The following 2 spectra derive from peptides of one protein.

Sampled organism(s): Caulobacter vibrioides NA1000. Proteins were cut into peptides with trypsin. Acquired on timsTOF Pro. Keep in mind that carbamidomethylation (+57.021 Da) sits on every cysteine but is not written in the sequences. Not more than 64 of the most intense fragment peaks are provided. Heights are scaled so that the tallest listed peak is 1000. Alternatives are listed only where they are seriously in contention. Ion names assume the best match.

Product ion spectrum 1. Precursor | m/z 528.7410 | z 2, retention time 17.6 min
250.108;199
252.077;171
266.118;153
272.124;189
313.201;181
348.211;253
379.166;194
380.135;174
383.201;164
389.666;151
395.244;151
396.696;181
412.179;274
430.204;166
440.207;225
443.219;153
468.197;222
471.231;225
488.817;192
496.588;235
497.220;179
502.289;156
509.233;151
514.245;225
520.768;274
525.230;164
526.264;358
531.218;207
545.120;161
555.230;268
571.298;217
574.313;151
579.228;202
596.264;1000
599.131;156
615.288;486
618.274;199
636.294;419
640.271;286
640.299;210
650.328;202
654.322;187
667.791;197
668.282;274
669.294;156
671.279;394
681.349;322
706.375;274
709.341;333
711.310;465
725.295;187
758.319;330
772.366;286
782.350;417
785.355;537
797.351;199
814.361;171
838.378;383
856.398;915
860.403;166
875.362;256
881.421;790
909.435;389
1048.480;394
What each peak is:
  526.264 y4
  654.322 y5
  785.355 y6
  856.398 y7
  272.124 b3
  531.218 b5
  668.282 b6
  909.435 b8
  509.233 y4-NH3
  838.378 y7-H2O
  389.666 b7-H2O²⁺
Rank 1: AEAMQHQIE
ID confidence: 0.99

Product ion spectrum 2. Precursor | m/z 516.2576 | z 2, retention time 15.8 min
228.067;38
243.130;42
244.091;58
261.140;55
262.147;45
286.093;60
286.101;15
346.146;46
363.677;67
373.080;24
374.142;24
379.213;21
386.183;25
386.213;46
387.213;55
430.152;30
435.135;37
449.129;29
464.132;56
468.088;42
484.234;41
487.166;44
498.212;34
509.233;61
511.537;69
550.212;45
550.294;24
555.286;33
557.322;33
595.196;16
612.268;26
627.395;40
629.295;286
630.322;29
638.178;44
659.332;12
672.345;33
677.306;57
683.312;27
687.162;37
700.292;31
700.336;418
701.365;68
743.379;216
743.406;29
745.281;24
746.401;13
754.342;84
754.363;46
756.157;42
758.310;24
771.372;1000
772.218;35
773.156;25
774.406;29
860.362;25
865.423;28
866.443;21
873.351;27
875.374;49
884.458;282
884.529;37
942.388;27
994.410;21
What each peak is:
  261.140 y2
  386.213 b3
  629.295 b5
  700.336 b6
  771.372 b7
  884.458 b8
  243.130 y2-H2O
  612.268 b5-NH3
  683.312 b6-NH3
  754.342 b7-NH3
  866.443 b8-H2O
  743.379 a7
  244.091 internal-QD
Rank 1: RQTQDAALE
ID confidence: 0.98

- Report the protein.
  Intermediate filament-like cell shape determinant creS (creS, A0A0H3CD98).

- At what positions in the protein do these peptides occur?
  AEAMQHQIE (25-33), RQTQDAALE (129-137).

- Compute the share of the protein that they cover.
  The sequence coverage is 18 of 457 residues, equal to 4%.